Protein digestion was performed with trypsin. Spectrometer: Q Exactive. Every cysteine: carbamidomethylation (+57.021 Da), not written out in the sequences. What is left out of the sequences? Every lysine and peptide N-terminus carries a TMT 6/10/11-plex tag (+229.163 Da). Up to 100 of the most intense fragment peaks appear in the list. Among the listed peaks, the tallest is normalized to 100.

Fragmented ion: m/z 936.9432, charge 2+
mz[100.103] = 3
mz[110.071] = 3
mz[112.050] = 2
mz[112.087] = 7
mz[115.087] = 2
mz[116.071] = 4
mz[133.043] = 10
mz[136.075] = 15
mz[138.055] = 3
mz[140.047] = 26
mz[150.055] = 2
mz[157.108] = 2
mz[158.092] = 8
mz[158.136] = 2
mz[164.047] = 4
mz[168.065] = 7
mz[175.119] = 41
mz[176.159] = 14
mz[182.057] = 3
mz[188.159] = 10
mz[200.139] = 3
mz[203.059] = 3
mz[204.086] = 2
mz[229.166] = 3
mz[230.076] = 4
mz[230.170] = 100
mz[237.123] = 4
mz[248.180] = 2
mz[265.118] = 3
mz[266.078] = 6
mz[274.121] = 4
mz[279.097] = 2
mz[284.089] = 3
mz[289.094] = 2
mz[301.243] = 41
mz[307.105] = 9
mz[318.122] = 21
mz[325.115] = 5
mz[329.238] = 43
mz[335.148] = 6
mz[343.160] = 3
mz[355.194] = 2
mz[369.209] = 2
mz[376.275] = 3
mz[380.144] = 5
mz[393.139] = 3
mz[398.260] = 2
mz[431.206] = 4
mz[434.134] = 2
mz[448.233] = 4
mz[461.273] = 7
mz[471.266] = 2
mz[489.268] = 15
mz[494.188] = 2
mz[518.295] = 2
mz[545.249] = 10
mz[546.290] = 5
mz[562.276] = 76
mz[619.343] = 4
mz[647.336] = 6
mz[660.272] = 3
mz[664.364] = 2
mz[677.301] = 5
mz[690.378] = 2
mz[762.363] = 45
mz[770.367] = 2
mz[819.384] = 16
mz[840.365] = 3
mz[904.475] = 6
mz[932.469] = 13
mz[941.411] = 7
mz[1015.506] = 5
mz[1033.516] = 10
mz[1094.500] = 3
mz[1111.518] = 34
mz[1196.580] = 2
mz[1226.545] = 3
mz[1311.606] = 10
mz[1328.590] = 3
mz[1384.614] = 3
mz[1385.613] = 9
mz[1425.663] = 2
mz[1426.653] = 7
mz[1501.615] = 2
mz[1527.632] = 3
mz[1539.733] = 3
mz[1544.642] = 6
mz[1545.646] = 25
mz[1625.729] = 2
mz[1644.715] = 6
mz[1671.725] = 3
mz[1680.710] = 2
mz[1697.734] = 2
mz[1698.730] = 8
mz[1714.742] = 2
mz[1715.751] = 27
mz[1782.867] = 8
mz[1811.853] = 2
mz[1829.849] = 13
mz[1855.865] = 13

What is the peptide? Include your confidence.
VCGTDGITYDNLCR
Assignment confidence: almost certain

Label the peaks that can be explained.
y1	175.12
y2	335.15
y3	448.23
y4	562.28
y5	677.30
y6	840.37
y7	941.41
y9	1111.52
y10	1226.55
y12	1384.61
y13	1544.64
b1	329.24
b2	489.27
b3	546.29
b4	647.34
b5	762.36
b6	819.38
b7	932.47
b8	1033.52
b9	1196.58
b10	1311.61
y1-H2O	157.11
y1-NH3	158.09
y2-NH3	318.12
y3-NH3	431.21
y4-NH3	545.25
y5-NH3	660.27
y9-NH3	1094.50
b8-H2O	1015.51
a1	301.24
a2	461.27
a3	518.30
a4	619.34
a7	904.48
DN internal	230.08
TY-CO internal	237.12
TY internal	265.12
LC internal	274.12
YD internal	279.10
DNL internal	343.16
TYD internal	380.14
YDN internal	393.14
CGTD internal	434.13
TYDN internal	494.19
Imm-R-NH3	112.09
Imm-C(cam)	133.04
Imm-Y	136.08
intact tag	230.17